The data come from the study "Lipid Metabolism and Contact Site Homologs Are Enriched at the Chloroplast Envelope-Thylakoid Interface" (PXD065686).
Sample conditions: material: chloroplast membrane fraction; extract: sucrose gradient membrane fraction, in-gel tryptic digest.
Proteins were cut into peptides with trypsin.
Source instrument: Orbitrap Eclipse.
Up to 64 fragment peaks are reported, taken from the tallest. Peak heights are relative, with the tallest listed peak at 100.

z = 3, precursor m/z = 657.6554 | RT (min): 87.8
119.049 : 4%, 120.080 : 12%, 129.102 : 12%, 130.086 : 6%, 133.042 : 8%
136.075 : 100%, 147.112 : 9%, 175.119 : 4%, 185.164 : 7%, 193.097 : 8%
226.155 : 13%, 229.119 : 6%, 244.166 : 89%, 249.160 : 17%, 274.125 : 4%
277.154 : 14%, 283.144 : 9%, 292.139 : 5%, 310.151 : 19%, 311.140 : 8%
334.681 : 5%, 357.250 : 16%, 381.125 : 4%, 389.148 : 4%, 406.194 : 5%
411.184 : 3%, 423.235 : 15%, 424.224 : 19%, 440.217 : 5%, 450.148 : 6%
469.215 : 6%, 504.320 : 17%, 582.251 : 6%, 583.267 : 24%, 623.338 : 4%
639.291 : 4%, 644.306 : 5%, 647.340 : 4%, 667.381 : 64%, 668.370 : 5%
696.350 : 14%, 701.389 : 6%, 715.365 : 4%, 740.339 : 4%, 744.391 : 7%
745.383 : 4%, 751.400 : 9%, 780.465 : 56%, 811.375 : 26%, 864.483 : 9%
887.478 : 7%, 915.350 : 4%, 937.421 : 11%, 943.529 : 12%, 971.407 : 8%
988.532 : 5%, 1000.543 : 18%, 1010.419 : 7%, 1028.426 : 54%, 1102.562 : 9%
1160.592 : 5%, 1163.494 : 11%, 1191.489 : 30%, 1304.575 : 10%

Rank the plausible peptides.
ATHIC[+57.0215]LDC[+57.0215]GYIYFLPK
Chance of being right: 0.99
Alternative assignments: -

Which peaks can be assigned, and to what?
y1 = 147.112; y2 = 244.166; y3 = 357.250; y4 = 504.320; y5 = 667.381; y6 = 780.465; y7 = 943.529; y8 = 1000.543; b3 = 310.151; b4 = 423.235; b5 = 583.267; b5 2+ = 292.139; b6 = 696.350; b7 = 811.375; b7 2+ = 406.194; b8 = 971.407; b9 = 1028.426; b10 = 1191.489; b11 = 1304.575; y1-H2O = 129.102; y1-NH3 = 130.086; y2-H2O = 226.155; b9-H2O = 1010.419; a10 = 1163.494; LD internal = 229.119; YI-CO internal = 249.160; YI internal = 277.154; YF-CO internal = 283.144; YF internal = 311.140; C[+57.0215]GY internal = 381.125; C[+57.0215]LD internal = 389.148; HIC[+57.0215] internal = 411.184; IYF internal = 424.224; YIY internal = 440.217; imm F = 120.080; imm C(cam) = 133.042; imm Y = 136.075

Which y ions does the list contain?
y1, y2, y3, y4, y5, y6, y7 and y8.